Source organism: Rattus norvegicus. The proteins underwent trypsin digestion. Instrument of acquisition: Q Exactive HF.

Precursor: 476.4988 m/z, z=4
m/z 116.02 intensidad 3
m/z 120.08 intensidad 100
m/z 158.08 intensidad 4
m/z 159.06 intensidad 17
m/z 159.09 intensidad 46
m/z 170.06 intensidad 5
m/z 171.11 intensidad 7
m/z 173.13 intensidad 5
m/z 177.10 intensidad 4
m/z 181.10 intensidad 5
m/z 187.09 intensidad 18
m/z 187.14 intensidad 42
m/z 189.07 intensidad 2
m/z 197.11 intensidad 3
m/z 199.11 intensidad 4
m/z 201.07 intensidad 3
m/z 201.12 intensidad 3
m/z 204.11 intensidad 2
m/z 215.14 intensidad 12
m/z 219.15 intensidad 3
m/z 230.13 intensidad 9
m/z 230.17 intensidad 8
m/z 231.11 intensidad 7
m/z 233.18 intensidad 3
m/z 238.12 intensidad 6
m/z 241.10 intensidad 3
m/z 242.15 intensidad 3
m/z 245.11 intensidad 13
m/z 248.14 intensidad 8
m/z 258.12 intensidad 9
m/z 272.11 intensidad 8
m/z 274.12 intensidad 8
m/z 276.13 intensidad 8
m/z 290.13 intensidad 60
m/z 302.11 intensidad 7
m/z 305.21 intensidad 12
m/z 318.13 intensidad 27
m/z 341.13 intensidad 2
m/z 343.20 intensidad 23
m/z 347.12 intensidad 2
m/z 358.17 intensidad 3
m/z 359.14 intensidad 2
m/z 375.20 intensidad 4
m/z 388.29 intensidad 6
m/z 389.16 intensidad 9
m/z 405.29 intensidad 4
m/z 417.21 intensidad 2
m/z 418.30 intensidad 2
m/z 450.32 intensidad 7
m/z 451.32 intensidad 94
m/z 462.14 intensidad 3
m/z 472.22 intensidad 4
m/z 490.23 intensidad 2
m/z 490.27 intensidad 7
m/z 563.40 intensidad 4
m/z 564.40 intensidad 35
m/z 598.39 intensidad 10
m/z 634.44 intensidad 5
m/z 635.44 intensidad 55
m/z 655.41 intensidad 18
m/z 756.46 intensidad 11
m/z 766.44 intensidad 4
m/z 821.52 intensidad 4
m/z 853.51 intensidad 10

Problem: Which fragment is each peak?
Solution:
mz,ion
120.08,imm(F)
159.09,imm(W)
171.11,internal-PT-CO
181.10,internal-PT-H2O
187.14,a2
199.11,internal-PT
215.14,b2
242.15,internal-IQ
248.14,internal-QF-CO
274.12,internal-DW-CO
276.13,internal-QF
302.11,internal-DW
305.21,whole tag
341.13,internal-C(cam)PT-H2O
343.20,b3
347.12,internal-WC(cam)
359.14,internal-C(cam)PT
375.20,internal-QFV
451.32,y1
462.14,internal-DWC(cam)
490.23,internal-QFVD
490.27,b4
598.39,y2
655.41,y3
756.46,y4
853.51,y5

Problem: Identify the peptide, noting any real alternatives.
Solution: TIQFVDWC(cam)PTGFK(tmtpro)
Estimated probability: 0.99